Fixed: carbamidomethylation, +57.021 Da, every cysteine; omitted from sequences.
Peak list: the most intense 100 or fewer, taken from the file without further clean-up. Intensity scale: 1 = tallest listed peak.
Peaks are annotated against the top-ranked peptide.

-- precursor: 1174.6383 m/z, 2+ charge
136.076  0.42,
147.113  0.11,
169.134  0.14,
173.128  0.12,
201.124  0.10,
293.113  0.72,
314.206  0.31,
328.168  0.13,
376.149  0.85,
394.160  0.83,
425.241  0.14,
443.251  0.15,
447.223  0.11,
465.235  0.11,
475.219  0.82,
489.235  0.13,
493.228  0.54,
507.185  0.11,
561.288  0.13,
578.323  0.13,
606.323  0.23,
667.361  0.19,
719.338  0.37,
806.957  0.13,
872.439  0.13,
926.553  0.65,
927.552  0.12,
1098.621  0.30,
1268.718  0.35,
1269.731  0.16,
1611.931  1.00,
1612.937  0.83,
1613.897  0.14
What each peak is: 136.076 imm. Y; 147.113 y1; 173.128 internal TV-28; 201.124 internal TV; 293.113 b2; 314.206 internal TVI; 328.168 internal MPV; 376.149 b3-18; 394.160 b3; 443.251 internal ETVI; 465.235 a4; 475.219 b4-18; 493.228 b4; 606.323 b5; 719.338 b6-18; 926.553 y8; 927.552 y8 M+1; 1098.621 y10; 1268.718 y12; 1269.731 y12 M+1; 1611.931 y15; 1612.937 y15 M+1
Best hit: YETVIMPVFGIATPFHIATIK
Estimated confidence: 0.90
Modifications: none; Monoisotopic mass: 2347.2650 Da; Error: -1.3 ppm; Bond coverage: 9 of 20; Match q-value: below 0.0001; Protein's organism: Homo sapiens; Observed mass: 2347.262 Da; Order taken from the database: Y1-E2, P7-F9, G10-I11, A12-T13, P14-I20

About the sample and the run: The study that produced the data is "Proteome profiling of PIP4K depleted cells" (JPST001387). This one is from Homo sapiens. Experimental condition: strain: U2OS; material: cells. The peptides result from digestion with trypsin. Run on Q Exactive.